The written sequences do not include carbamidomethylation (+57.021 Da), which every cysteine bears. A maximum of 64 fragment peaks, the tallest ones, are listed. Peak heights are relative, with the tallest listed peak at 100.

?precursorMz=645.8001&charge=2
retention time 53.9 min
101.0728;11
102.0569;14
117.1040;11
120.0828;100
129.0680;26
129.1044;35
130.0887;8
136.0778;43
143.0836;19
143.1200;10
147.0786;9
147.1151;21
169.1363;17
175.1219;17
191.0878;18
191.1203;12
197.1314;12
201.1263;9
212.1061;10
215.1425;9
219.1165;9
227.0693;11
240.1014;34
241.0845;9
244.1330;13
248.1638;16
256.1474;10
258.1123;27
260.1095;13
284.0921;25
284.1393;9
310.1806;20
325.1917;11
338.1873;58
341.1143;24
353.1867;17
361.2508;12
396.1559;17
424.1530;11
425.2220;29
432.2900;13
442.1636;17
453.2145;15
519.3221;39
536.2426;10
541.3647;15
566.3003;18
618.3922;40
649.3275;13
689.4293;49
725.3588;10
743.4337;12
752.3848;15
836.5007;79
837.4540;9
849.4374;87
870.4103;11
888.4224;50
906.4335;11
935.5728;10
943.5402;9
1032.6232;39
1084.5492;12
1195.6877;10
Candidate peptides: {"EN[-17.0265]GGTPWLDYR": 0.70}
Identified fragments: a1+ at 102.0569; immonium Y at 136.0778; y1+ at 175.1219; b2+ at 227.0693; b3+ at 284.0921; y2+ at 338.1873; b4+ at 341.1143; b5-H2O+ at 424.1530; y6++ at 425.2220; b5+ at 442.1636; y3+ at 453.2145; y4+ at 566.3003; y5+ at 752.3848; y6+ at 849.4374

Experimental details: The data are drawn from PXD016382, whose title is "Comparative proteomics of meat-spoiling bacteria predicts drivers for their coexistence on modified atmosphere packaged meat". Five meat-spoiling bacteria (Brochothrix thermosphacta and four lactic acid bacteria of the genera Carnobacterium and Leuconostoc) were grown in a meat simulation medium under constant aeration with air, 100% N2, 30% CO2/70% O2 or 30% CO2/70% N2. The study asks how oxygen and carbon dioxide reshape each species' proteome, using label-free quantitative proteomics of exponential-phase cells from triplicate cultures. Conditions of this sample: material: bacterial cells; medium: meat simulation medium; time: exponential growth phase. Peptides were generated by digestion with trypsin. The measurements used Q Exactive HF-X as the mass spectrometer and HCD for fragmentation.